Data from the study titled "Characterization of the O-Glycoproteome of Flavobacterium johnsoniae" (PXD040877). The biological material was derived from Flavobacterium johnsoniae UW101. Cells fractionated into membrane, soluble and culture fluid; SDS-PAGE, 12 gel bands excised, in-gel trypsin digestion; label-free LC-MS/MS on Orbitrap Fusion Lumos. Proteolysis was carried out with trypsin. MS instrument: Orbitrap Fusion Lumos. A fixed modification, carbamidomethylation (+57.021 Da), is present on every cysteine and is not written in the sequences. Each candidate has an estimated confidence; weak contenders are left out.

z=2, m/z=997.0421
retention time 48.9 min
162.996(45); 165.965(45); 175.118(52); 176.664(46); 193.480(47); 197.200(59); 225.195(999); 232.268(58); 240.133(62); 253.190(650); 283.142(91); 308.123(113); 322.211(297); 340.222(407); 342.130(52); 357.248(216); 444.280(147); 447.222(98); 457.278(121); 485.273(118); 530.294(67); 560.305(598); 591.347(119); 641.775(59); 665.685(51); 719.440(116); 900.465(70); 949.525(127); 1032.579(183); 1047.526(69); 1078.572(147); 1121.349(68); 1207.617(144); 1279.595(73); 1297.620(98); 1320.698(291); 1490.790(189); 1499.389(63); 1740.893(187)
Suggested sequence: (+26)-ILSYGILEETEKFSPIK [90%]
Modified residues: an acetaldehyde adduct on the N-terminus
Share of listed intensity explained: 76%
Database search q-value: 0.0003
Source protein: NUDIX hydrolase (Fjoh_0756, A5FLY4)
Measured neutral mass: 1992.070 Da
Residues whose order the peaks leave open: I1-L2, T10-E11, P15-K17
Fragment assignments: 225.195 a2+, 253.190 b2+, 560.305 b5+, 340.222 b3+, 322.211 b3-H2O+, 1320.698 y11+, 357.248 y3+, 1490.790 y13+, 1740.893 y15+, 1078.572 y9+, 444.280 y4+, 1207.617 y10+, 949.525 y8+, 591.347 y5+, 485.273 b4-H2O+, 719.440 y6+, 308.123 internal SYG